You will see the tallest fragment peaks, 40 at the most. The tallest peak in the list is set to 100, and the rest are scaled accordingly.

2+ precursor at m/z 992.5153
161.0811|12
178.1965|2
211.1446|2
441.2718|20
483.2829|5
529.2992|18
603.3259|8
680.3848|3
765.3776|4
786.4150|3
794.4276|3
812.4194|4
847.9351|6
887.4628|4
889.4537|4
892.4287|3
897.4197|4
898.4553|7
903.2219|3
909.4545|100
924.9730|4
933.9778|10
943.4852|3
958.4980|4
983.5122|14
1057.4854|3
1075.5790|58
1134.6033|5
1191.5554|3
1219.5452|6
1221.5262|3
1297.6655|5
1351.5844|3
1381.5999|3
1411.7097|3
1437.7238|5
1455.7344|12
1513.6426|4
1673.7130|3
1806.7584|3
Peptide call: APGQRAVNDPKYGTPAATAV
Confidence: firm
Mods: none | Chemical formula: C86H138N26O28 | Calculated monoisotopic mass: 1983.0174 Da | Error: -0.7 ppm | Intensity explained: 71% | Cleavages seen: 10 of 19 | Organism: Physcomitrium patens | Precursor neutral mass: 1983.016 Da | Order taken from the database: A1-V7, P10-K11, G13-T14, P15-A16
Peak identities:
161.0811|12 (?)
178.1965|2 (?)
211.1446|2 (?)
441.2718|20 (?)
483.2829|5 (?)
529.2992|18 (y6)
603.3259|8 (?)
680.3848|3 (b7)
765.3776|4 (?)
786.4150|3 (?)
794.4276|3 (b8)
812.4194|4 (b16^2)
847.9351|6 (b17^2)
887.4628|4 (?)
889.4537|4 (b18-18^2)
892.4287|3 (b9-17)
897.4197|4 (?)
898.4553|7 (b18^2)
903.2219|3 (?)
909.4545|100 (b9)
924.9730|4 (b19-18^2)
933.9778|10 (b19^2)
943.4852|3 (?)
958.4980|4 (?)
983.5122|14 (p-18^2)
1057.4854|3 (?)
1075.5790|58 (y11)
1134.6033|5 (b11)
1191.5554|3 (?)
1219.5452|6 (?)
1221.5262|3 (?)
1297.6655|5 (b12)
1351.5844|3 (?)
1381.5999|3 (?)
1411.7097|3 (?)
1437.7238|5 (b14-18)
1455.7344|12 (b14)
1513.6426|4 (?)
1673.7130|3 (?)
1806.7584|3 (?)

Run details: Organism of origin: Physcomitrium patens. The sample: material: gametophore; extract: endogenous peptides. No protease was added before measurement. MS/MS on Q Exactive HF, fragmentation by HCD.